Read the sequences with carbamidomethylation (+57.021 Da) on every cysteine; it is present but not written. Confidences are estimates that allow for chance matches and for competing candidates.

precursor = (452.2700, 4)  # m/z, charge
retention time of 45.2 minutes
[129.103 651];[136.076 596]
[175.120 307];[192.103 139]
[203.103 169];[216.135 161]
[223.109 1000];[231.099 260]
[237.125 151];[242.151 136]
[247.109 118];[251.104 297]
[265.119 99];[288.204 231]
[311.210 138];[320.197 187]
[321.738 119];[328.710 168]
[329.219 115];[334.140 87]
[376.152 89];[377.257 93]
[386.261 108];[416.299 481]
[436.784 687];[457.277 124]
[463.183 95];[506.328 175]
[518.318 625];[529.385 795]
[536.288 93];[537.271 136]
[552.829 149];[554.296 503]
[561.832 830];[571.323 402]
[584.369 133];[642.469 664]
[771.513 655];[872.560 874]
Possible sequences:
#1 SKLQNLSYTEILKIR - 99%
Theoretical neutral mass: 1805.0411 Da | Matched intensity: 85% | Taxon: Homo sapiens | Measured neutral mass: 1805.051 Da
Fragment annotation:
[129.103 651] unknown;[136.076 596] imm. Y
[175.120 307] y1;[192.103 139] unknown
[203.103 169] int TE-CO;[216.135 161] b2
[223.109 1000] int SY-CO;[231.099 260] int TE
[237.125 151] int YT-CO;[242.151 136] int LQ
[247.109 118] int YT-H2O;[251.104 297] int SY
[265.119 99] int YT;[288.204 231] y2
[311.210 138] b3-H2O;[320.197 187] unknown
[321.738 119] y5++;[328.710 168] unknown
[329.219 115] b3;[334.140 87] unknown
[376.152 89] unknown;[377.257 93] y6-H2O++
[386.261 108] y6++;[416.299 481] y3
[436.784 687] y7++;[457.277 124] b4
[463.183 95] unknown;[506.328 175] unknown
[518.318 625] y8++;[529.385 795] y4
[536.288 93] unknown;[537.271 136] unknown
[552.829 149] y9-H2O++;[554.296 503] b5-NH3
[561.832 830] y9++;[571.323 402] b5
[584.369 133] unknown;[642.469 664] y5
[771.513 655] y6;[872.560 874] y7

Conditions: Biological source: Homo sapiens. Protein cleavage by trypsin. The experiment used HCD for fragmentation.